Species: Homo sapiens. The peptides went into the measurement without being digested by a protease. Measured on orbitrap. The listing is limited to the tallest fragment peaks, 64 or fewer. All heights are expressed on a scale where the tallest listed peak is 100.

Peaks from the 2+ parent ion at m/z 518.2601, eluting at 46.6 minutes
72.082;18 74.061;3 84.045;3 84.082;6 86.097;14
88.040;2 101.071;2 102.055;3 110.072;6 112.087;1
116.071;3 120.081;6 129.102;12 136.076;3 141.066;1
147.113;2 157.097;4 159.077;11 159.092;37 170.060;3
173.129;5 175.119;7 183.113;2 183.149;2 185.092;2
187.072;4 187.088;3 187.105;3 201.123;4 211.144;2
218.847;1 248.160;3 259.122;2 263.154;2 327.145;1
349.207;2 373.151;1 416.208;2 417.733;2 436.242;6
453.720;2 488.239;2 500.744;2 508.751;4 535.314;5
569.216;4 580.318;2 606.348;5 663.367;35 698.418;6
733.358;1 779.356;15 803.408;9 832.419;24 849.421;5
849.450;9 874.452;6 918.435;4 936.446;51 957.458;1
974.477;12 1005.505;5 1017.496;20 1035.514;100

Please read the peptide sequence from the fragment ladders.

The precursor, m/z 518.2601 with charge state 2+, has neutral mass 1034.506 Da.

From a start of water plus a proton (19.018), the y ions read from the C-terminal end:
y1 147.113: +128.095 = K
y2 248.160: +101.047 = T
y3 349.207: +101.047 = T
y4 436.242: +87.035 = S
y5 535.314: +99.072 = V
y6 606.348: +71.034 = A
y7 663.367: +57.019 = G
y8 849.450: +186.083 = W
Subtracting the last y ion from MH+: 186.06 = perhaps W, or A + D, or E + G (order unknown)

b series (read from the N-terminus; start 1.007, a proton):
b ion 187.072: +186.065 = perhaps W, or A + D, or E + G (order unknown)
b ion 373.151: +186.079 = W

The steps fix <gap 186.065>WGAVSTTK, where a mass stands for residues that they leave open.

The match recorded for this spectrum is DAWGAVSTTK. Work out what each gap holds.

DA accounts for the 186.065 gap (calc. 186.064).
The peptide's calculated mass is 1034.503 Da.

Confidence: high, 99%
Peak annotations:
m/z 72.082: imm(V)
m/z 74.061: imm(T)
m/z 84.082: imm(K-NH3)
m/z 88.040: a1+
m/z 129.102: y1-H2O+
m/z 147.113: y1+
m/z 159.077: a2+
m/z 159.092: imm(W)
m/z 187.072: b2+
m/z 248.160: y2+
m/z 349.207: y3+
m/z 373.151: b3+
m/z 436.242: y4+
m/z 535.314: y5+
m/z 606.348: y6+
m/z 663.367: y7+
m/z 832.419: y8-NH3+
m/z 849.450: y8+
m/z 1035.514: precursor+